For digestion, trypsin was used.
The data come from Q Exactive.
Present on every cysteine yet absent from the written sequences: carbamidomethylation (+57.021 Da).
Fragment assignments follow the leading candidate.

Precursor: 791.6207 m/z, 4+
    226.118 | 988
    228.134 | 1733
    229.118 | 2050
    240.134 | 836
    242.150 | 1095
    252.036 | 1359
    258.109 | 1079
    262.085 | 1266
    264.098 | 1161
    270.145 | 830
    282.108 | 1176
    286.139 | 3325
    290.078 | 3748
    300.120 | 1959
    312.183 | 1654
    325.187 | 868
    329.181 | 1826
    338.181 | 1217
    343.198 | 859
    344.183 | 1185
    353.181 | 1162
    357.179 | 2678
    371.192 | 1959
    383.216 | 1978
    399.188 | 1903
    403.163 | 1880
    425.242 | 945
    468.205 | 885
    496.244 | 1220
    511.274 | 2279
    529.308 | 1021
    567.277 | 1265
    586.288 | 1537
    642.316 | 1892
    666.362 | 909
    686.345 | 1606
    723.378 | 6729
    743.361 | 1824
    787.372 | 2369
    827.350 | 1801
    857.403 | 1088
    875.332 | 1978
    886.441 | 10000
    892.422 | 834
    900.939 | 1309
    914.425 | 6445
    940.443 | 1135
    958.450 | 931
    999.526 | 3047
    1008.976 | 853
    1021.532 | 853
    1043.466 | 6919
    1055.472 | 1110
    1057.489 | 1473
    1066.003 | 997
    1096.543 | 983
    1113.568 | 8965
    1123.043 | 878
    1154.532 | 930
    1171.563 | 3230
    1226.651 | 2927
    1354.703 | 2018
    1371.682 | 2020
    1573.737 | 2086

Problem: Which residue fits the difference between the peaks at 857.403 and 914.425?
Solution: They sit 57.022 apart, and that matches glycine (G) (residue mass 57.021).

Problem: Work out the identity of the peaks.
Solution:
312.183 → y2 +HR
383.216 → y3 +A
511.274 → y4 +Q
642.316 → y5 +M
743.361 → y6 +T
857.403 → y7 +N
914.425 → y8 +G
1043.466 → y9 +E
1171.563 → y10 +K
586.288 → y10^2
1371.682 → y12 +SL
686.345 → y12^2
496.244 → y13^3 +D
1573.737 → y14 +S
787.372 → y14^2
900.939 → y16^2 +NI
958.450 → y17^2 +D
1008.976 → y18^2 +T
1066.003 → y19^2 +N
344.183 → b3 +TIE
1154.532 → y10-17
892.422 → y16-17^2
1057.489 → y19-17^2
329.181 → int(LNT)
357.179 → int(ELN)
403.163 → int(CEL)
468.205 → int(MQAH)

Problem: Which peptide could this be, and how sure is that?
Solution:
#1 TIESTVCELNTDNISDSLKEGNTMQAHR - near certain

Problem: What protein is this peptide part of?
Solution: RNA helicase (ddx20.L, A0A1L8HF67), residues 645 to 672.